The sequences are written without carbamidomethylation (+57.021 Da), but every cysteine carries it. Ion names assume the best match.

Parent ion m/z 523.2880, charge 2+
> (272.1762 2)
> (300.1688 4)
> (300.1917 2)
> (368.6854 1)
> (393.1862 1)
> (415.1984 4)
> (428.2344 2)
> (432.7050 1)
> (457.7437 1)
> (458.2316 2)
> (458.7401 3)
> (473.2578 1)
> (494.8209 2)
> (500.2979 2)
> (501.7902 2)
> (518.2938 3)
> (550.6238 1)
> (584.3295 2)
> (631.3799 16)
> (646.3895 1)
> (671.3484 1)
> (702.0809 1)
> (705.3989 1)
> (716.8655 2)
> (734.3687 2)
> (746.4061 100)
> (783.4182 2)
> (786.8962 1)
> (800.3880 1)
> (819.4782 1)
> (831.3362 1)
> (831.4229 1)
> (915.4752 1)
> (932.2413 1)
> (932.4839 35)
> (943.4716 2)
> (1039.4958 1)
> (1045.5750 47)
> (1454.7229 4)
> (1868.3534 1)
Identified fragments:
a2	272.1762
b2	300.1688
b3	415.1984
y6-H2O²⁺	457.7437
y6-NH3²⁺	458.2316
y3	518.2938
y4	631.3799
y5	746.4061
y6	932.4839
prec	1045.5750
Assignment: IWDLK(+86.04)ER (highly likely)
Calculated mass: 1044.5604 Da
Share of listed intensity explained: 83%
Bond coverage: 4 of 6
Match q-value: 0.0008
Source protein: Pre-mRNA-processing factor 19 (Prpf19, Q99KP6)
Species: Mus musculus
Observed mass: 1044.561 Da

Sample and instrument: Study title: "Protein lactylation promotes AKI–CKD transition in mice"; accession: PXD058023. Species of origin: Mus musculus. Conditions of this sample: material: kidney. Digestion was done with trypsin. Note that the instrument was timsTOF Pro. Note that fragments of known charge are reported as if singly charged.